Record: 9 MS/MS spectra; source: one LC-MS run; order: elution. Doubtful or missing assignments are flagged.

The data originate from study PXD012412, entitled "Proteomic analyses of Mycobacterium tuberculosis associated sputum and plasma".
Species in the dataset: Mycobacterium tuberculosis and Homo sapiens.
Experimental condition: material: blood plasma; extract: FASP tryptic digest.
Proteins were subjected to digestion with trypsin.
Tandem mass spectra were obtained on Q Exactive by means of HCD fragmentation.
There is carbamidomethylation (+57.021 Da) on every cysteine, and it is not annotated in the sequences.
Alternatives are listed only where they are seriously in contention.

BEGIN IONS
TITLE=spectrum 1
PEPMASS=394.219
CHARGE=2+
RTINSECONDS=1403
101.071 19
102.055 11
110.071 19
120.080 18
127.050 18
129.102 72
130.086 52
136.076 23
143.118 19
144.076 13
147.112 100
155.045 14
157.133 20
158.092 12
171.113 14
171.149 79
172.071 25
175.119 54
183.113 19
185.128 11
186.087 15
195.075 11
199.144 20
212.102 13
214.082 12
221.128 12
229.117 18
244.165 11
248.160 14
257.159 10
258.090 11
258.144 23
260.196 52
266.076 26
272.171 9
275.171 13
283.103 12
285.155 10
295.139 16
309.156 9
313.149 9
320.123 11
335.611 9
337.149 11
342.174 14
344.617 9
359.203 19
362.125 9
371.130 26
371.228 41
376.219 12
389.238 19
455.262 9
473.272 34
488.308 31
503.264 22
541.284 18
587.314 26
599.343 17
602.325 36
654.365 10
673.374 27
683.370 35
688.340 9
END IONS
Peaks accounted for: 147.112 -> y1 +K; 260.196 -> y2 +I; 389.238 -> y3 +E; 488.308 -> y4 +V; 172.071 -> b2 +NG; 129.102 -> y1-H2O; 130.086 -> y1-NH3; 371.228 -> y3-H2O; 599.343 -> y5-NH3; 155.045 -> b2-NH3; 283.103 -> b3-NH3; 144.076 -> a2; 285.155 -> internal-GQV; 101.071 -> imm(Q); 102.055 -> imm(E)
Suggested sequence: NGQVEIK
Confidence: 0.99
Next best: none
Elemental formula: C33H58N10O12
Monoisotopic mass: 786.4236 Da
Explained intensity: 35%
Protein's organism: Homo sapiens
Residues whose order the peaks leave open: N1-G2

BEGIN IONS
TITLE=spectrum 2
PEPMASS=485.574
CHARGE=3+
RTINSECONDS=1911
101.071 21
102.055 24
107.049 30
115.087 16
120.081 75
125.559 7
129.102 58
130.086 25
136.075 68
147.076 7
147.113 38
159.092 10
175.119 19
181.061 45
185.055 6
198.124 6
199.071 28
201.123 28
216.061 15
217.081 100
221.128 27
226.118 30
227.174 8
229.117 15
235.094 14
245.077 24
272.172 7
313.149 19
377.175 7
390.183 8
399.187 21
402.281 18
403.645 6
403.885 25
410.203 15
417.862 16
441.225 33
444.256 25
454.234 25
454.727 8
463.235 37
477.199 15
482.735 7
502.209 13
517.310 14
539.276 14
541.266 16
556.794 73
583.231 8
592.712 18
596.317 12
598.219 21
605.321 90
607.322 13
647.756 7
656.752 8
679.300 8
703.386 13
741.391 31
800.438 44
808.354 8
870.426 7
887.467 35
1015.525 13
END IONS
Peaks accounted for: nothing assigned
Suggested sequence: no peptide assigned

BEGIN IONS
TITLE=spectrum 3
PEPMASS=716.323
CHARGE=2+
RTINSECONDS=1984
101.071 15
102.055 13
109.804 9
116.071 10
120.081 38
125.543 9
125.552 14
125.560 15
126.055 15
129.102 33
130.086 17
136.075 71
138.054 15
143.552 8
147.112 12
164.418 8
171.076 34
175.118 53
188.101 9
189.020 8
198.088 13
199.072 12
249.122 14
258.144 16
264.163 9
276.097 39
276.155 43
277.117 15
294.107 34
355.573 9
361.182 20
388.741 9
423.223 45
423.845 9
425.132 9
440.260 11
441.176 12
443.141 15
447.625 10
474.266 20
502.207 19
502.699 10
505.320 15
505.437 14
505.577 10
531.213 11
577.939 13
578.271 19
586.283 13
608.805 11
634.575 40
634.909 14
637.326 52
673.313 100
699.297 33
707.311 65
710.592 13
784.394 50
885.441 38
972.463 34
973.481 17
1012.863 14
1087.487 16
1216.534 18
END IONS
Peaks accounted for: 175.118 -> y1 +R; 361.182 -> y3 +GE; 474.266 -> y4 +L; 637.326 -> y5 +Y; 784.394 -> y6 +F; 885.441 -> y7 +T; 972.463 -> y8 +S; 1087.487 -> y9 +D; 1216.534 -> y10 +E; 198.088 -> b2-H2O; 199.072 -> b2-NH3; 443.141 -> b4-NH3; 101.071 -> a1; 188.101 -> a2; 707.311 -> precursor-H2O^2+; 102.055 -> imm(E); 120.081 -> imm(F); 136.075 -> imm(Y)
Suggested sequence: QSEDSTFYLGER
Confidence: 0.99
Next best: none
Elemental formula: C61H90N16O24
Monoisotopic mass: 1430.6314 Da
Explained intensity: 39%
Protein's organism: Homo sapiens
Residues whose order the peaks leave open: Q1-S2, G10-E11

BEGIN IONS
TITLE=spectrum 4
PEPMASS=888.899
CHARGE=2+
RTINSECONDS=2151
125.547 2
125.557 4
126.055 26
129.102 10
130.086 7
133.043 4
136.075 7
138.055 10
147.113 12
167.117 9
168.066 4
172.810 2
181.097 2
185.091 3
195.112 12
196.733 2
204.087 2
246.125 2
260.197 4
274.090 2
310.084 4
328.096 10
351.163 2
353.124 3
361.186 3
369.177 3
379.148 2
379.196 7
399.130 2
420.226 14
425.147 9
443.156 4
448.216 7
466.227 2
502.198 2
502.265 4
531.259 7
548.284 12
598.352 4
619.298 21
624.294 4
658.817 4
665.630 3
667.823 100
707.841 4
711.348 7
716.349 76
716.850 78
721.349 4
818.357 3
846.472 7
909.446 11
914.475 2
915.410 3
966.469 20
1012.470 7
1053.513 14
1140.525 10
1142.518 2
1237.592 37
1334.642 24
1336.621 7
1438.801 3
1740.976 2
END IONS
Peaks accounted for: nothing assigned
Suggested sequence: no reliable match

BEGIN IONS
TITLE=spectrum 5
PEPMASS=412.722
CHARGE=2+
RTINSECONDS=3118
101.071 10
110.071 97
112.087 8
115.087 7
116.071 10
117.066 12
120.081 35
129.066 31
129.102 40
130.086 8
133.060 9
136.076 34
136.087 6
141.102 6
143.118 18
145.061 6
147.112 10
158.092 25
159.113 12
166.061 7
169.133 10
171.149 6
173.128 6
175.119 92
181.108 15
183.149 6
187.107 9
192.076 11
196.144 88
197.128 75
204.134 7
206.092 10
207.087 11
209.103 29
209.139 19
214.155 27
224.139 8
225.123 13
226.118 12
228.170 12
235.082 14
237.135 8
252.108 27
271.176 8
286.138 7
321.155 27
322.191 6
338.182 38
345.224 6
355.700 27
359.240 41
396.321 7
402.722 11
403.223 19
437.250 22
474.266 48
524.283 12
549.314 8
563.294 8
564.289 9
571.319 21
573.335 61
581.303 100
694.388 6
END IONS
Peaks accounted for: 175.119 -> y1 +R; 573.335 -> y5; 355.700 -> y6^2+ +H; 252.108 -> b2 +NH; 158.092 -> y1-NH3; 271.176 -> y2-NH3; 235.082 -> b2-NH3; 286.138 -> internal-GLD; 110.071 -> imm(H); 112.087 -> imm(R-NH3)
Suggested sequence: NHGLDLR
Confidence: 0.75
Next best: none
Probably mixed in: QIGSVYR, charge 2, m/z 411.73; its peaks: 338.182 -> y2; 437.250 -> y3; 524.283 -> y4; 581.303 -> y5; 694.388 -> y6

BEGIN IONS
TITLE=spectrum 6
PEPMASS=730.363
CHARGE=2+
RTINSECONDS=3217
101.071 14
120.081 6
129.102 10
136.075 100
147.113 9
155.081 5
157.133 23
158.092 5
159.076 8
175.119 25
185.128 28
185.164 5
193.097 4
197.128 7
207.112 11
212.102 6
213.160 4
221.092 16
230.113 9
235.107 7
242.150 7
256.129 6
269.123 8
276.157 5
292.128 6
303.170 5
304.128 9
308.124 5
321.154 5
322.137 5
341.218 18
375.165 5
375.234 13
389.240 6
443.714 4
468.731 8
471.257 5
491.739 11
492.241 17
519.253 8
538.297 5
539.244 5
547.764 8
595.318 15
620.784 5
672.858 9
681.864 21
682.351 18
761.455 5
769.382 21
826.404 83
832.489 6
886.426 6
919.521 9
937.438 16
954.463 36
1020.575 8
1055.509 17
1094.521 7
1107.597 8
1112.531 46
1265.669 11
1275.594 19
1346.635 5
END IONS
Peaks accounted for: 175.119 -> y1 +R; 375.234 -> y3 +SL; 538.297 -> y4 +Y; 595.318 -> y5 +G; 682.351 -> y6 +S; 769.382 -> y7 +S; 826.404 -> y8 +G; 954.463 -> y9 +Q; 1055.509 -> y10 +T; 1112.531 -> y11 +G; 1275.594 -> y12 +Y; 1346.635 -> y13 +A; 185.128 -> b2 +IA; 158.092 -> y1-NH3; 937.438 -> y9-NH3; 468.731 -> y9-H2O^2+; 519.253 -> y10-H2O^2+; 1094.521 -> y11-H2O; 547.764 -> y11-H2O^2+; 157.133 -> a2; 159.076 -> internal-GT; 193.097 -> internal-YG-CO; 207.112 -> internal-AY-CO; 212.102 -> internal-TQ-H2O; 221.092 -> internal-YG; 230.113 -> internal-TQ; 235.107 -> internal-AY; 292.128 -> internal-AYG; 304.128 -> internal-YGT-H2O; 308.124 -> internal-SGY; 322.137 -> internal-YGT; 101.071 -> imm(Q); 136.075 -> imm(Y)
Suggested sequence: IAYGTQGSSGYSLR
Confidence: 0.99
Next best: none
Elemental formula: C63H98N18O22
Monoisotopic mass: 1458.7103 Da
Explained intensity: 72%
Protein's organism: Homo sapiens
Residues whose order the peaks leave open: S12-L13

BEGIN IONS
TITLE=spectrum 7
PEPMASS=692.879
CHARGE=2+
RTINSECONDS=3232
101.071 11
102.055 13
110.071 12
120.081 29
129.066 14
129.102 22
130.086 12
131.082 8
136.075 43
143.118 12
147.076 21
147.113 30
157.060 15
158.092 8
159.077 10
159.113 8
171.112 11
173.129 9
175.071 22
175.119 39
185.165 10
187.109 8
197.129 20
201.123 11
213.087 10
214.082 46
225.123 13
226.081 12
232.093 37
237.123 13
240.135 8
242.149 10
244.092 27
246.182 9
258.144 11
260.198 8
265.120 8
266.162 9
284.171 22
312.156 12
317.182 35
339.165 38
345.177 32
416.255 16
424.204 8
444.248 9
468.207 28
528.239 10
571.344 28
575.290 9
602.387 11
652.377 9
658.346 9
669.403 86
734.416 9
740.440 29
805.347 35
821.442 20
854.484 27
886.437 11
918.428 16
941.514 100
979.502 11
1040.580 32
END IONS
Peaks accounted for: 175.119 -> y1 +R; 669.403 -> y6; 740.440 -> y7 +A; 854.484 -> y8 +N; 941.514 -> y9 +S; 1040.580 -> y10 +V; 175.071 -> b2 +SS; 232.093 -> b3 +G; 345.177 -> b4 +L; 444.248 -> b5 +V; 158.092 -> y1-NH3; 652.377 -> y6-NH3; 157.060 -> b2-H2O; 214.082 -> b3-H2O; 147.076 -> a2; 317.182 -> a4; 143.118 -> internal-GL-CO; 159.113 -> internal-VS-CO; 171.112 -> internal-GL; 187.109 -> internal-VS; 240.135 -> internal-SGL-H2O; 242.149 -> internal-QI; 258.144 -> internal-SGL; 101.071 -> imm(Q)
Suggested sequence: SSGLVSNAPGVQIR
Confidence: 0.99
Next best: none
Elemental formula: C58H101N19O20
Monoisotopic mass: 1383.7470 Da
Explained intensity: 49%
Protein's organism: Homo sapiens
Residues whose order the peaks leave open: P9-I13

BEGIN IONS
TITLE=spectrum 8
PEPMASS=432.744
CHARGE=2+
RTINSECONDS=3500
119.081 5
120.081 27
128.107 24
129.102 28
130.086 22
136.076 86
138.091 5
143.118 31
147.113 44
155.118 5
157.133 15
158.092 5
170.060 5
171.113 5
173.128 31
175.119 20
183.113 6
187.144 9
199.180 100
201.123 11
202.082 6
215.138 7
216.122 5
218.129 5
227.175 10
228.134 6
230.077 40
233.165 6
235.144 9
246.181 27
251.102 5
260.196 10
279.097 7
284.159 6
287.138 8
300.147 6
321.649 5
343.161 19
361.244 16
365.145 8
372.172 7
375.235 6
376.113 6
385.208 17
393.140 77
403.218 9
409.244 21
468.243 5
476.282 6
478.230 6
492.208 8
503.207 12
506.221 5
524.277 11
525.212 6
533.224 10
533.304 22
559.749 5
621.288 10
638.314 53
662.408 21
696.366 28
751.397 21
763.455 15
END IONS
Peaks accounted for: 147.113 -> y1 +K; 246.181 -> y2 +V; 409.244 -> y3 +Y; 638.314 -> y5 +ND; 751.397 -> y6 +I; 227.175 -> b2 +LI; 129.102 -> y1-H2O; 130.086 -> y1-NH3; 621.288 -> y5-NH3; 199.180 -> a2; 343.161 -> internal-IND; 393.140 -> internal-NDY; 492.208 -> internal-NDYV; 506.221 -> internal-INDY; 136.076 -> imm(Y)
Suggested sequence: LINDYVK
Confidence: 0.99
Next best: none
Elemental formula: C40H65N9O12
Monoisotopic mass: 863.4753 Da
Explained intensity: 49%
Protein's organism: Homo sapiens
Residues whose order the peaks leave open: N3-D4

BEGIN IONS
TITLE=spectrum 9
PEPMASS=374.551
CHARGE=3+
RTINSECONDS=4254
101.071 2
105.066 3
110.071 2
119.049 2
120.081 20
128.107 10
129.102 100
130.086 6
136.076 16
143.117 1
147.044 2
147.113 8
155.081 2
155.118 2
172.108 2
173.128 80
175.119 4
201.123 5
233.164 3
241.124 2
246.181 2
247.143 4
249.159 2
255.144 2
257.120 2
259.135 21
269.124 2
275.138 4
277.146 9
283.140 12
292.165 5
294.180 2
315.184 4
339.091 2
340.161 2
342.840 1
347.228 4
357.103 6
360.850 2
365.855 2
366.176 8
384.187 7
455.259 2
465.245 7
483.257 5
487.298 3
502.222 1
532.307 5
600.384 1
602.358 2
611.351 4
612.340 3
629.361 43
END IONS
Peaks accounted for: 147.113 -> y1 +K; 246.181 -> y2 +V; 347.228 -> y3 +T; 532.307 -> y5 +GQ; 629.361 -> y6 +P; 315.184 -> y6^2+; 201.123 -> b2 +SI; 129.102 -> y1-H2O; 130.086 -> y1-NH3; 611.351 -> y6-H2O; 612.340 -> y6-NH3; 173.128 -> a2; 283.140 -> internal-PGQ; 384.187 -> internal-PGQT; 483.257 -> internal-PGQTV; 101.071 -> imm(Q); 136.076 -> imm(Y)
Suggested sequence: SIYKPGQTVK at M+1
Confidence: 0.90
Next best: none
Elemental formula: C51H85N13O15
Monoisotopic mass: 1119.6288 Da
Explained intensity: 68%
Residues whose order the peaks leave open: S1-I2, Y3-K4, G6-Q7